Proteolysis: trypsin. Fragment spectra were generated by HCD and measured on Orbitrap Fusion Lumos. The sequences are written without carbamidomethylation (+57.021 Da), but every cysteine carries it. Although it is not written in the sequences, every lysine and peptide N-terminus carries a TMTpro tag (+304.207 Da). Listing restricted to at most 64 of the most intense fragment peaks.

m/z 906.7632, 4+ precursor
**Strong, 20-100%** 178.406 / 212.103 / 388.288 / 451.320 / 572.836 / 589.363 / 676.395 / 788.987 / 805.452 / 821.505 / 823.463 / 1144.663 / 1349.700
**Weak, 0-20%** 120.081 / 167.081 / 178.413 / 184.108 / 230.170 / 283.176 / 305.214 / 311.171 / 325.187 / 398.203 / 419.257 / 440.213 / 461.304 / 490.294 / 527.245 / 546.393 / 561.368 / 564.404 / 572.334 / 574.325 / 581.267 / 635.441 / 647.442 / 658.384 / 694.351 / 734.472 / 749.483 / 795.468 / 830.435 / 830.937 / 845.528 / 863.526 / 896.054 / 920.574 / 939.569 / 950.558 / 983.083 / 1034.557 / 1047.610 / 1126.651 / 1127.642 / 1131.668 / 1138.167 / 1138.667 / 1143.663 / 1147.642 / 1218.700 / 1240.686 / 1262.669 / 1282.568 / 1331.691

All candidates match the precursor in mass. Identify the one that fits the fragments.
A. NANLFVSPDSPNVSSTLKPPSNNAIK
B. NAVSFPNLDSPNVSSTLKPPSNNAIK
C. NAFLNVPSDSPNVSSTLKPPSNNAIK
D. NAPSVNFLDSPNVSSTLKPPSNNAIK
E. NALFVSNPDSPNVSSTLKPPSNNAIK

Option: B; peptide: NAVSFPNLDSPNVSSTLKPPSNNAIK. b and y ion matches: 21 for A, 25 for B, 21 for C, 22 for D and 21 for E.

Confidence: firm, 99%
Annotated peaks:
120.081	F immonium
184.108	internal PN-28
212.103	internal PN
305.214	tag ion
311.171	internal PNV
325.187	internal PNL
398.203	internal SPNV
419.257	b1
440.213	internal PNLD
451.320	y1
490.294	b2
527.245	internal PNLDS
546.393	y2-18
561.368	a3
564.404	y2
572.334	b3-17
572.836	y8^2+
581.267	internal PPSNNA
589.363	b3
635.441	y3
647.442	internal TLK
658.384	b4-18
676.395	b4
734.472	internal STLK
749.483	y4
788.987	y9^2+
795.468	a5
805.452	b5-18
823.463	b5
845.528	y10^2+
863.526	y5
896.054	y11^2+
939.569	y12^2+
950.558	y6
983.083	y13^2+
1034.557	b7
1047.610	y7
1126.651	y8-18
1127.642	y8-17
1138.167	y16^2+
1138.667	y16^2+ isotope
1144.663	y8
1147.642	b8
1240.686	b18^2+
1262.669	b9
1331.691	b10-18
1349.700	b10